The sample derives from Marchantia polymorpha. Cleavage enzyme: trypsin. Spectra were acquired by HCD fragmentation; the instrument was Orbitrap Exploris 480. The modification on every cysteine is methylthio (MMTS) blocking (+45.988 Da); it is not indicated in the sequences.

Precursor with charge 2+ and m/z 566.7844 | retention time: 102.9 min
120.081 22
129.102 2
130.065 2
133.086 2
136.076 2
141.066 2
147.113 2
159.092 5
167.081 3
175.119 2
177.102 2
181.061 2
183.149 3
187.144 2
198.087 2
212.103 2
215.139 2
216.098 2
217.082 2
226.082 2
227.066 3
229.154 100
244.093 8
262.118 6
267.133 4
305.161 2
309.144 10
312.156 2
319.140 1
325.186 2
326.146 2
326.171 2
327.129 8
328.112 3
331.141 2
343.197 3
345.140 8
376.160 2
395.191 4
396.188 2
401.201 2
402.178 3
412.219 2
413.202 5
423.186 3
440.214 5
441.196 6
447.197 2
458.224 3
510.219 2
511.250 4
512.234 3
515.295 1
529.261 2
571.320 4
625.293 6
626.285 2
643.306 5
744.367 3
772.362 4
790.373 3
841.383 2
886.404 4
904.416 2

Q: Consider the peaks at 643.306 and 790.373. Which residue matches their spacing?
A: Spacing 147.067 -> phenylalanine (F), residue mass 147.068.

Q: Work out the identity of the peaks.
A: 120.081 (imm. F), 187.144 (internal-TL-CO), 212.103 (internal-NP), 215.139 (internal-TL), 216.098 (a2), 217.082 (internal-DT), 226.082 (b2-H2O), 227.066 (b2-NH3), 229.154 (y2), 244.093 (b2), 262.118 (internal-FN), 319.140 (internal-GFN), 325.186 (y3-H2O), 326.171 (y3-NH3), 327.129 (b3-H2O), 328.112 (b3-NH3), 343.197 (y3), 345.140 (b3), 376.160 (internal-GGFN), 401.201 (internal-DTLA), 440.214 (b4-H2O), 441.196 (b4-NH3), 458.224 (b4), 511.250 (b5-H2O), 512.234 (b5-NH3), 529.261 (b5), 625.293 (b7-H2O), 643.306 (b7), 772.362 (b8-H2O), 790.373 (b8), 886.404 (b9-H2O), 904.416 (b9)

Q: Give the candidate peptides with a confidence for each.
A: QDTLAGGFNPL
Confidence: very high